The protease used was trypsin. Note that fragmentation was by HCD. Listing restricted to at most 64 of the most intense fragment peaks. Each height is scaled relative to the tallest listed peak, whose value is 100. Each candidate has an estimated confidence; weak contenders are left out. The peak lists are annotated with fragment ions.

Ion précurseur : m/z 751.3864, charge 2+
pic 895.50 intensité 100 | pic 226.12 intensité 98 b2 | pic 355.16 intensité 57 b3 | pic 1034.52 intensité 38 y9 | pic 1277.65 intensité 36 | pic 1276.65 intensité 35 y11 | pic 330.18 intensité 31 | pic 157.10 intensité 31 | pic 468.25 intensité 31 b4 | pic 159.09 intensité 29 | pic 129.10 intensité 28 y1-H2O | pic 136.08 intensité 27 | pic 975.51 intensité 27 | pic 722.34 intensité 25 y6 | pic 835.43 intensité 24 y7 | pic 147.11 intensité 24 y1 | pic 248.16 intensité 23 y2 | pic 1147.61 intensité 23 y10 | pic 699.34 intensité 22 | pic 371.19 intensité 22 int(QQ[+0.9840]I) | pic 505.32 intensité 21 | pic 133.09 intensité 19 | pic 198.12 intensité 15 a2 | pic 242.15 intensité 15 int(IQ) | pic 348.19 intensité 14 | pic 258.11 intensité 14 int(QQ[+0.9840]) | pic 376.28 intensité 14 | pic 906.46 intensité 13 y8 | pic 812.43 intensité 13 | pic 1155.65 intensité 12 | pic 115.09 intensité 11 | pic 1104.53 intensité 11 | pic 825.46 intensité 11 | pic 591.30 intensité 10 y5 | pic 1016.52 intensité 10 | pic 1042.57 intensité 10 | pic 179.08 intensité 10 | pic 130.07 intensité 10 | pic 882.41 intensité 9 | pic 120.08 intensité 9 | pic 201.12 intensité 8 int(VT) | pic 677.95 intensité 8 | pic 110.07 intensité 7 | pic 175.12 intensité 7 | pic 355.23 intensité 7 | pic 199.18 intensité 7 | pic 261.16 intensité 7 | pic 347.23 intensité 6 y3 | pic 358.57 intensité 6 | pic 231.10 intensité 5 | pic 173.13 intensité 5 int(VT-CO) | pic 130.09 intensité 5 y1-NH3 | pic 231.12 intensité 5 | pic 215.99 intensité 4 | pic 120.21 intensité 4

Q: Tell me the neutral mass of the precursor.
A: Applying (m/z − 1.00728) × 2 yields 1500.758 Da.

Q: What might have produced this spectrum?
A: PQQ[+0.9840]IQALMDEVTK (near certain, 99%)

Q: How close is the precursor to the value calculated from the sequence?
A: The m/z should be 751.3820 in theory, so the error is +5.9 ppm.

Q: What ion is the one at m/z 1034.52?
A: What appears at m/z 1034.52 is y9, namely the last 9 residues (QALMDEVTK), charge 1+.

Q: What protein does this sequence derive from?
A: Methionine--tRNA ligase, cytoplasmic (MARS1, P56192), residues 839 to 851.

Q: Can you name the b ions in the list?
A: b2, b3 and b4.